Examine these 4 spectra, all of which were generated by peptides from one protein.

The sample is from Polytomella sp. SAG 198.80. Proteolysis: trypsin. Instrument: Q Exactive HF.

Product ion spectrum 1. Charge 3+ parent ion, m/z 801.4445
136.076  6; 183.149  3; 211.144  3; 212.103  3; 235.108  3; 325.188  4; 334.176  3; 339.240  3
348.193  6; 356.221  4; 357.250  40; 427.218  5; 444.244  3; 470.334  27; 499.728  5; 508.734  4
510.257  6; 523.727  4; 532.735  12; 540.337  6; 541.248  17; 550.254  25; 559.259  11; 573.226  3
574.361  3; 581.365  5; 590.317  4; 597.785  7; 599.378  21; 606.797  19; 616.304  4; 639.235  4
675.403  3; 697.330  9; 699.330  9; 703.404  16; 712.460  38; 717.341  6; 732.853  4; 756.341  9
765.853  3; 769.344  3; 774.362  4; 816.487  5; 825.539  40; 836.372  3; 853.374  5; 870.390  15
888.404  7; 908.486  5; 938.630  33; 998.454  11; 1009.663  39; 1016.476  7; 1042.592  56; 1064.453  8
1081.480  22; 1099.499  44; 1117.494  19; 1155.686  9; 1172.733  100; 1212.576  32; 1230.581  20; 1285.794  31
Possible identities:
1. QTLTTGDGNQTIYALLLELPLK, 0.99
Fragment ions: 136.08 -> imm. Y; 183.15 -> LP-CO internal; 211.14 -> LP internal; 212.10 -> b2-H2O; 235.11 -> YA internal; 325.19 -> b3-H2O; 339.24 -> y3-H2O; 348.19 -> IYA internal; 357.25 -> y3; 427.22 -> b4-NH3; 444.24 -> b4; 470.33 -> y4; 581.37 -> y5-H2O; 599.38 -> y5; 699.33 -> b7-H2O; 712.46 -> y6; 717.34 -> b7; 756.34 -> b8-H2O; 774.36 -> b8; 825.54 -> y7; 870.39 -> b9-H2O; 888.40 -> b9; 938.63 -> y8; 998.45 -> b10-H2O; 1009.66 -> y9; 1016.48 -> b10; 1099.50 -> b11-H2O; 1117.49 -> b11; 1155.69 -> y10-NH3; 1172.73 -> y10; 1212.58 -> b12-H2O; 1230.58 -> b12; 1285.79 -> y11

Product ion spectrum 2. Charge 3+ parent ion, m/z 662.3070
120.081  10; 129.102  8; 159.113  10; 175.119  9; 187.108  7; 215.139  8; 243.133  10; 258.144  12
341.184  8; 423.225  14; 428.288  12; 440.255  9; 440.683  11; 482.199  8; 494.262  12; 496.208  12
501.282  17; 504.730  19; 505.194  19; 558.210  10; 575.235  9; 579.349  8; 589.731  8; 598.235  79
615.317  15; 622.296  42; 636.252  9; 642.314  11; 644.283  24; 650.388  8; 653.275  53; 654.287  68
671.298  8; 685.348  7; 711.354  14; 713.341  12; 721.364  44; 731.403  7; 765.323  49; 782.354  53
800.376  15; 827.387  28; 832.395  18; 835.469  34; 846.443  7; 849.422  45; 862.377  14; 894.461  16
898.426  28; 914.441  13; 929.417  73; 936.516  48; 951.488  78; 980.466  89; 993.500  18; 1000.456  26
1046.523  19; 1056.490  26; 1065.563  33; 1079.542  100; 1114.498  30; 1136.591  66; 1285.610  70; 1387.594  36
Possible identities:
1. ASPDKVSDAGGAFQC(cam)AFEK, 0.99
Fragment ions: 120.08 -> imm. F; 129.10 -> y1-H2O; 258.14 -> y2-H2O; 341.18 -> PDK internal; 423.23 -> y3; 494.26 -> y4; 642.31 -> PDKVSD internal; 654.29 -> y5; 685.35 -> b7; 765.32 -> y6-NH3; 782.35 -> y6; 800.38 -> b8; 929.42 -> y7; 1000.46 -> y8; 1056.49 -> b12; 1114.50 -> y10; 1387.59 -> y13

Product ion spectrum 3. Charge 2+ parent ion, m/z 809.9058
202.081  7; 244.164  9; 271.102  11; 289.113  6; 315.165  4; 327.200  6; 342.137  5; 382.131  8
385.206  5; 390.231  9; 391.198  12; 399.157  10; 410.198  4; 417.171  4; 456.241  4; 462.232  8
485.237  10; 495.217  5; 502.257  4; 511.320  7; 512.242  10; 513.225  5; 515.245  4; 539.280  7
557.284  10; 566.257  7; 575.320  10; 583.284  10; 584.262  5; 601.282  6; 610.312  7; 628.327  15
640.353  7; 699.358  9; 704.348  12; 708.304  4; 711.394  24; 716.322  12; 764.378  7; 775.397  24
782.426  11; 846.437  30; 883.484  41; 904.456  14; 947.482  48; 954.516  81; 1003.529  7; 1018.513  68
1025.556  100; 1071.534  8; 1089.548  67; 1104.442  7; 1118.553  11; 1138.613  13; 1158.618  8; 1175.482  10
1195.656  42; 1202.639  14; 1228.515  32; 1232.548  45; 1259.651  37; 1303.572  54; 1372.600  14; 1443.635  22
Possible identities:
1. SNSAGLAATAAELAM(ox)PK, 0.99
Fragment ions: 202.08 -> b2; 244.16 -> y2; 271.10 -> b3-H2O; 289.11 -> b3; 315.17 -> AATA internal; 327.20 -> y3-CH4SO; 342.14 -> b4-H2O; 385.21 -> AAEL internal; 391.20 -> y3; 399.16 -> b5-H2O; 417.17 -> b5; 462.23 -> y4; 511.32 -> y5-CH4SO; 512.24 -> b6-H2O; 513.23 -> b6-NH3; 575.32 -> y5; 583.28 -> b7-H2O; 584.26 -> b7-NH3; 711.39 -> y7-CH4SO; 775.40 -> y7; 846.44 -> y8; 883.48 -> y9-CH4SO; 947.48 -> y9; 954.52 -> y10-CH4SO; 1018.51 -> y10; 1025.56 -> y11-CH4SO; 1071.53 -> y11-H2O; 1089.55 -> y11; 1195.66 -> y13-CH4SO; 1202.64 -> y12; 1259.65 -> y13

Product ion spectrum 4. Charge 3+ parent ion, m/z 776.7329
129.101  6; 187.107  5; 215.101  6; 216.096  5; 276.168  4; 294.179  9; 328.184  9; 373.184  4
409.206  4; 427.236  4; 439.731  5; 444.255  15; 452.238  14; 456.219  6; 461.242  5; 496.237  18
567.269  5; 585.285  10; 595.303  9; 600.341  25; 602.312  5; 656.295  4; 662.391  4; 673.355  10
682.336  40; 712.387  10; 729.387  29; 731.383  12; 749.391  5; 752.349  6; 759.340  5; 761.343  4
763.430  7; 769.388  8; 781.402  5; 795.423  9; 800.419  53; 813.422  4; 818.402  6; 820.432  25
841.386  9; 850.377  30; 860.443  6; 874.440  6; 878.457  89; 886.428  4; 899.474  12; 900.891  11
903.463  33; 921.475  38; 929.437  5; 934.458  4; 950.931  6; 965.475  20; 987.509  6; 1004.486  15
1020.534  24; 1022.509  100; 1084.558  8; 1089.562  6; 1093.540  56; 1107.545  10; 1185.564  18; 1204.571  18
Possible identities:
1. ATFKPQFTVSQAGSPVSVSDFK, 0.99
Fragment ions: 129.10 -> y1-H2O; 187.11 -> VS internal; 216.10 -> SQ internal; 276.17 -> y2-H2O; 294.18 -> y2; 328.18 -> b6-H2O²⁺; 373.18 -> PQF internal; 409.21 -> y3; 439.73 -> y8²⁺; 452.24 -> b8-H2O²⁺; 461.24 -> b8²⁺; 496.24 -> y4; 585.29 -> PVSVSD internal; 595.30 -> y5; 673.36 -> b6; 682.34 -> y6; 781.40 -> y7; 820.43 -> b7; 860.44 -> y8-H2O; 878.46 -> y8; 903.46 -> b8-H2O; 921.48 -> b8; 965.48 -> y9; 1004.49 -> y10-H2O; 1020.53 -> b9; 1022.51 -> y10; 1089.56 -> b10-H2O; 1093.54 -> y11; 1204.57 -> y12-NH3

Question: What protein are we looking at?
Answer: Alpha-glucan water dikinase-like N-terminal Ig-like domain-containing protein (PPAR00522_LOCUS14156, A0A7S0V7M8, Polytomella parva).

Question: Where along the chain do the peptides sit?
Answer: SNSAGLAATAAELAMPK (51-67), ATFKPQFTVSQAGSPVSVSDFK (78-99), ASPDKVSDAGGAFQCAFEK (212-230), QTLTTGDGNQTIYALLLELPLK (231-252).

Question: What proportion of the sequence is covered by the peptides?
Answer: 80 of 296 residues; coverage 27%.